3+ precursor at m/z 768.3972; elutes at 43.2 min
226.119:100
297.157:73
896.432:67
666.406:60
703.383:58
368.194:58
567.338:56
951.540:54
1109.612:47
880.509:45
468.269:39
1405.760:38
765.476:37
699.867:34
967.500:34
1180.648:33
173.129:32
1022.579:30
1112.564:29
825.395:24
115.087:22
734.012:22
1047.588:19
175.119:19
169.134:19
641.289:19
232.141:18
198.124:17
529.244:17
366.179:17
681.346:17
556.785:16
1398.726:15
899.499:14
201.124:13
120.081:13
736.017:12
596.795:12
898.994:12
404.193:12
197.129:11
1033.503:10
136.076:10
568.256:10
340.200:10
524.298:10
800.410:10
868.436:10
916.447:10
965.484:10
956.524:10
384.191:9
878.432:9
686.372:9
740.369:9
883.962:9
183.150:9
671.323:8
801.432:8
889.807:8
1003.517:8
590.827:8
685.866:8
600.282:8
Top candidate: [+42.0106]-QAAPC[+57.0215]LSGAPQASAADVVVVHGR
ID confidence: highly likely, 90%
Molecular formula: C97H159N31O32S
Monoisotopic mass: 2302.1488 Da
Share of listed intensity explained: 53%
Bonds covered: 12 of 22
Protein: 3-ketoacyl-CoA thiolase, peroxisomal (ACAA1, P09110)
Residues: 22-44
Residues the ladder does not order: Q1-A9, P10-Q11, V20-H21
Interpreted peaks: int(GAP) = 226.119, int(APQ) = 297.157, y6 = 666.406, y14++ = 703.383, int(APQA) = 368.194, y5 = 567.338, y9 = 951.540, y11 = 1109.612, y8 = 880.509, y4 = 468.269, y14 = 1405.760, y7 = 765.476, y12 = 1180.648, y10 = 1022.579, y1 = 175.119, y2 = 232.141, int(PQAS) = 384.191, y12++ = 590.827

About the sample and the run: Sample species: Homo sapiens. Spectra were acquired by HCD fragmentation.